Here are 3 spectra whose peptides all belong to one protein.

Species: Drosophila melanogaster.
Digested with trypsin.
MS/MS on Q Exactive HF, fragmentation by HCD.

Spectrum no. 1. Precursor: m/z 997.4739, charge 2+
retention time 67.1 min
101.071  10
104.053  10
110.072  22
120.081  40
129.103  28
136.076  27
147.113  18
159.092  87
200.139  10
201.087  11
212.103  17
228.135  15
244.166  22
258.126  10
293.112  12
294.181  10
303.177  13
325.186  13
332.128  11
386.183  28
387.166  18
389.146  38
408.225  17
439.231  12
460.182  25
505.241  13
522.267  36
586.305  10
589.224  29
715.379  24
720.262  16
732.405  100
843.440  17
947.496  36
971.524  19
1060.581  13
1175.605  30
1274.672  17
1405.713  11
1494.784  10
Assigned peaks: 147.11: y_1; 294.18: y_2; 408.23: y_3; 522.27: y_4; 732.41: y_6; 947.50: y_8; 1060.58: y_9; 1175.61: y_10; 1274.67: y_11; 1405.71: y_12; 389.15: b_3; 460.18: b_4; 589.22: b_5; 720.26: b_6; 129.10: y_1-H2O; 505.24: y_4-NH3; 715.38: y_6-NH3; 843.44: y_7-NH3; 200.14: internal IN-CO; 201.09: internal AE; 228.14: internal IN; 258.13: internal WA; 325.19: internal PIN; 332.13: internal AEM; 387.17: internal WAE; 439.23: internal PINN; 101.07: imm(Q); 104.05: imm(M); 120.08: imm(F); 159.09: imm(W)
Putative IDs:
  SDWAEMVDISQPINNFK	0.99

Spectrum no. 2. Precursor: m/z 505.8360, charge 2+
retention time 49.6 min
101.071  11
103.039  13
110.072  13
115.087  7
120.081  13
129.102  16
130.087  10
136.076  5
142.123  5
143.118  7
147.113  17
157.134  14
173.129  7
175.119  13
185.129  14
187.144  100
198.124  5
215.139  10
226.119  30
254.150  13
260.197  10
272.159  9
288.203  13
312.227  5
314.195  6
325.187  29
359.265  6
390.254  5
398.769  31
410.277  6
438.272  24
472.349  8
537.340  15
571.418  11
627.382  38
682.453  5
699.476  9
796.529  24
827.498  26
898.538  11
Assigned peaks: 147.11: y_1; 260.20: y_2; 359.27: y_3; 472.35: y_4; 571.42: y_5; 699.48: y_6; 796.53: y_7; 398.77: y_7²⁺; 215.14: b_2; 129.10: y_1-H2O; 130.09: y_1-NH3; 682.45: y_6-NH3; 390.25: y_7-NH3²⁺; 187.14: a_2; 198.12: internal PQ-CO; 226.12: internal PQ; 312.23: internal VLV; 325.19: internal PQV; 438.27: internal IPQV; 537.34: internal PQVLV; 101.07: imm(Q)
Putative IDs:
  TIPQVLVLK	0.99

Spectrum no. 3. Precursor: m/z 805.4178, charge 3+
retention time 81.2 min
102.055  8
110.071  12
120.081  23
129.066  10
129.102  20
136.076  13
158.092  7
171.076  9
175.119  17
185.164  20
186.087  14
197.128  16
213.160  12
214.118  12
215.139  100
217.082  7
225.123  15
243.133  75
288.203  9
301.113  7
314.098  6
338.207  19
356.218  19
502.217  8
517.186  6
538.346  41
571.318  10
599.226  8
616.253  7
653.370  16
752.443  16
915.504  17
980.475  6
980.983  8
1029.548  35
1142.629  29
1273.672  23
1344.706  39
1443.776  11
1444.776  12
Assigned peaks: 175.12: y_1; 288.20: y_2; 538.35: y_4; 653.37: y_5; 752.44: y_6; 915.50: y_7; 1029.55: y_8; 1142.63: y_9; 1273.67: y_10; 1344.71: y_11; 1443.78: y_12; 980.48: y_17²⁺; 243.13: b_2; 356.22: b_3; 158.09: y_1-NH3; 225.12: b_2-H2O; 338.21: b_3-H2O; 102.06: a_1; 215.14: a_2; 185.16: internal IV-CO; 186.09: internal NA; 213.16: internal IV; 214.12: internal VN; 217.08: internal SE; 301.11: internal NAD; 110.07: imm(H); 136.08: imm(Y); 980.98: y_17²⁺ isotope; 1444.78: y_12 isotope
Putative IDs:
  EIIVNADSEVAMLNYVDHLLR	0.99

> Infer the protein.
Putative helicase Ski2 (tst, Q9BI21).

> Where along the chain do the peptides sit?
SDWAEMVDISQPINNFK (233-249), TIPQVLVLK (567-575), EIIVNADSEVAMLNYVDHLLR (939-959).

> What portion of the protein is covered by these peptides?
The coverage comes to 47 of 1197 residues, or 4%.